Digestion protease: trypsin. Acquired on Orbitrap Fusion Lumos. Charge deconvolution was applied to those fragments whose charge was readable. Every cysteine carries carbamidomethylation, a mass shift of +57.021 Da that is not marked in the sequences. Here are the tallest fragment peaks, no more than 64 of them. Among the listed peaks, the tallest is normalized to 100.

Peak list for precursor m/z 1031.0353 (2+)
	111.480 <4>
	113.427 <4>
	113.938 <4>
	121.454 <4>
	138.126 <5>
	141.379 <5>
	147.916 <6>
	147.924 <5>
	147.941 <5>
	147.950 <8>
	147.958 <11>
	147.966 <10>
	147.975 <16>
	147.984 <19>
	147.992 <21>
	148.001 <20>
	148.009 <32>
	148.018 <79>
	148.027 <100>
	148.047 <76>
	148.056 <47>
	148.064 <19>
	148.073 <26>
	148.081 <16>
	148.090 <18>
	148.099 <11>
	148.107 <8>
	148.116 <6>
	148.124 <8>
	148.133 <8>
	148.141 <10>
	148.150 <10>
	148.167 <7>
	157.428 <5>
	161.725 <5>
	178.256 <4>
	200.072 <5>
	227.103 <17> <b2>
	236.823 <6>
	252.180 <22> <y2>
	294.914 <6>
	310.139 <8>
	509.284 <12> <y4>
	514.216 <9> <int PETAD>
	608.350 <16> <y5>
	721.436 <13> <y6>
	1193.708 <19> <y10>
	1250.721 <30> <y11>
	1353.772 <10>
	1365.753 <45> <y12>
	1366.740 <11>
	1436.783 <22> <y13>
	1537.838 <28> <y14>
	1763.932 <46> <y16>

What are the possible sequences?
EPAPETADGPYLVIVEQPK[+8.0142]
Confidence: confident, 99%
Other possibilities: none in contention

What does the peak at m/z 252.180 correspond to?
mz=252.180; ion=y2; description=the last 2 residues (PK), charge 1+